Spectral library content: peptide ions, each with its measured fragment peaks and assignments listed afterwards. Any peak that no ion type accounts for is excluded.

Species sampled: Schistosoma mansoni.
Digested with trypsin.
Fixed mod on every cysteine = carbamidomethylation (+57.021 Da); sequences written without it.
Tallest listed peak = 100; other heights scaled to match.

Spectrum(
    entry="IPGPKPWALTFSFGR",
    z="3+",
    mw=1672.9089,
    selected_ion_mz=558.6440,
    mz=[120.081,127.087,155.081,159.091,175.119,183.149,187.144,207.113,211.144,215.113,215.139,221.128,226.154,232.140,235.106,249.122,256.144,283.176,284.139,355.175,362.182,379.209,380.229,449.213,466.240,493.313,613.308,663.357,696.345,697.335,714.355,748.449,776.443,809.428,827.439,847.480,880.458,898.477,960.560,1084.564,1163.592,1181.609,1560.823],
    h=[32,12,22,6,16,7,3,10,5,9,4,16,34,7,5,5,9,18,17,18,9,15,22,5,74,5,76,8,4,5,96,3,4,6,29,44,5,22,4,10,12,100,10],
    assignment=["immonium F","int(PG-CO)","int(PG)","immonium W","y1","a2","int(LT-CO)","int(FS-CO)","b2","y2-NH3","int(LT)","int(TF-CO)","int(PK)","y2","int(FS)","int(TF)","int(PW-CO)","int(GPK)","int(PW)","int(PWA)","y3-NH3","y3","int(PGPK)","y4-NH3","y4","b5","y5","int(PGPKPW)","y6-H2O","y6-NH3","y6","a7","b7","y7-H2O","y7","b8","y8-H2O","y8","b9","y9","y10-H2O","y10","y14"]
)
Estimated probability: 99%

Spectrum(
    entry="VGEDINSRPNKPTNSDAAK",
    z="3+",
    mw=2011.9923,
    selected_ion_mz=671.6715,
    mz=[147.113,157.097,201.123,218.149,258.144,286.142,289.187,302.097,401.164,706.337,786.363,803.387,1210.605,1385.708,1481.737,1499.756,1612.828,1727.870,1913.931],
    h=[32,16,9,12,5,5,14,19,11,12,5,36,7,11,7,31,26,38,100],
    assignment=["y1","b2","y2-NH3","y2","a3","b3","y3","int(GED)","b4","y7","y8-NH3","y8","b11","y13","y14-H2O","y14","y15","y16","y18"]
)
Estimated probability: 99%

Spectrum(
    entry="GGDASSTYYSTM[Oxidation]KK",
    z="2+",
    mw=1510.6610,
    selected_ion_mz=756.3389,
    mz=[115.050,129.102,130.086,136.076,147.113,159.077,187.072,230.077,273.119,275.208,301.115,388.144,459.293,523.295,546.326,610.322,709.387,773.390,872.450,936.447,973.492,1037.492,1060.537,1124.523,1147.562,1211.566],
    h=[24,39,6,9,19,13,5,100,24,10,22,6,6,6,19,27,38,51,32,35,43,31,51,35,65,25],
    assignment=["b2","y1-H2O","y1-NH3","immonium Y","y1","int(AS)","int(DA)","b3","a4","y2","b4","b5","y4-CH4SO","y4","y5-CH4SO","y5","y6-CH4SO","y6","y7-CH4SO","y7","y8-CH4SO","y8","y9-CH4SO","y9","y10-CH4SO","y10"]
)
Estimated probability: 99%

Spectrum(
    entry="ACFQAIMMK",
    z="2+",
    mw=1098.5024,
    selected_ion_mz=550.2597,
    mz=[84.045,84.081,86.097,101.071,104.053,120.081,129.102,130.086,133.043,147.113,185.129,204.080,232.075,245.132,263.086,276.134,278.153,280.111,308.107,313.187,316.169,347.171,409.194,460.257,522.278,593.314,704.346,721.375,868.442],
    h=[21,39,100,9,16,67,41,18,14,39,9,33,51,4,6,32,39,22,4,28,13,52,64,14,24,49,29,29,69],
    assignment=["immonium Q-NH3","immonium K-NH3","immonium L/I","immonium Q","immonium M","immonium F","y1-H2O","y1-NH3","immonium C(cam)","y1","int(AI)","a2","b2","int(IM)","int(MM)","int(FQ)","y2","int(CF-CO)","int(CF)","int(QAI)","int(AIM)","int(FQA)","y3","int(FQAI)","y4","y5","y6-NH3","y6","y7"]
)
Estimated probability: 99%

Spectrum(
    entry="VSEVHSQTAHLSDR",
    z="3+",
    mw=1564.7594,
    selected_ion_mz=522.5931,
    mz=[110.071,157.109,159.113,169.097,175.119,187.109,217.082,225.099,237.135,298.140,316.150,377.179,490.263,627.321,698.360,799.405,927.466,1014.492],
    h=[100,4,6,10,41,6,21,4,6,18,4,28,38,29,13,13,10,79],
    assignment=["immonium H","y1-H2O","a2","b2-H2O","y1","b2","int(SE)","int(HS)","int(VH)","b3-H2O","b3","y3","y4","y5","y6","y7","y8","y9"]
)
Estimated probability: 99%

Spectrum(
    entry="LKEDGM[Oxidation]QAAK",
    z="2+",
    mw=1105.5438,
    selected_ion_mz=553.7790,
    mz=[84.080,86.097,101.071,129.102,130.086,147.112,218.149,225.160,242.186,289.188,371.229,400.220,465.236,497.234,557.305,672.328,736.326,801.372,847.361,865.368],
    h=[25,9,2,100,2,6,2,1,4,4,2,1,6,4,5,5,2,18,2,12],
    assignment=["immonium K-NH3","immonium L/I","immonium Q","y1-H2O","y1-NH3","y1","y2","b2-NH3","b2","y3","b3","y4-NH3","y9-CH4SO(2+)","y9(2+)","y6-CH4SO","y7-CH4SO","y7","y8-CH4SO","y8-H2O","y8"]
)
Estimated probability: 99%